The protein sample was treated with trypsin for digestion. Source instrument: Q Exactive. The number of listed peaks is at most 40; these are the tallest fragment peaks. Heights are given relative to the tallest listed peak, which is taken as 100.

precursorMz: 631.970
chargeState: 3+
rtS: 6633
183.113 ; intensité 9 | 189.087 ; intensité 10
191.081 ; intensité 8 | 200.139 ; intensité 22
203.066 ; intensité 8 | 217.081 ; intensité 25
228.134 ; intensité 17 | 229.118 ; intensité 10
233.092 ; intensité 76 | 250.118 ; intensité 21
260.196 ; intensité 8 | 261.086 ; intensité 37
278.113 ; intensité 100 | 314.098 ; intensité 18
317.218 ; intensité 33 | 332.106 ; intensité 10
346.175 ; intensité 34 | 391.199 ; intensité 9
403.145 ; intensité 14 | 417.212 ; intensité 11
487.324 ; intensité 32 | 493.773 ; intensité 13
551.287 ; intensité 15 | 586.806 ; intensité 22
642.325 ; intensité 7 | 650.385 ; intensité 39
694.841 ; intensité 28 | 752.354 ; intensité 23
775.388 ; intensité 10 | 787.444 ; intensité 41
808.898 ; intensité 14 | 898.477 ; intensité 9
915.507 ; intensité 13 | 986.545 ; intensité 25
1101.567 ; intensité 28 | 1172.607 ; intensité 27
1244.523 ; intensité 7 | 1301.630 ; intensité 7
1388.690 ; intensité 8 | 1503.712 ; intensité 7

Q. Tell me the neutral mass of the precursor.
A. The value is 1892.888 Da, the product of (m/z − 1.00728) and 3.

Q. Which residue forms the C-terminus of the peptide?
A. K, that is, lysine.

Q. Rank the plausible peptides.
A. YNLDSEADAQHYGIGIK, almost certain

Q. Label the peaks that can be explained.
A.
189.087 → internal-SE-CO
200.139 → internal-NL-CO
203.066 → internal-DS
217.081 → internal-SE
228.134 → internal-NL
229.118 → internal-LD
250.118 → a2+
260.196 → y2+
261.086 → b2-NH3+
278.113 → b2+
314.098 → internal-DSE-H2O
317.218 → y3+
332.106 → internal-DSE
391.199 → b3+
403.145 → internal-DSEA
487.324 → y5+
493.773 → y9++
551.287 → y10++
586.806 → y11++
642.325 → y12-H2O++
650.385 → y6+
694.841 → y13++
752.354 → y14++
787.444 → y7+
808.898 → y15++
898.477 → y8-NH3+
915.507 → y8+
986.545 → y9+
1101.567 → y10+
1172.607 → y11+
1244.523 → b11+
1388.690 → y13+
1503.712 → y14+

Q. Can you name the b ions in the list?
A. b2, b3 and b11.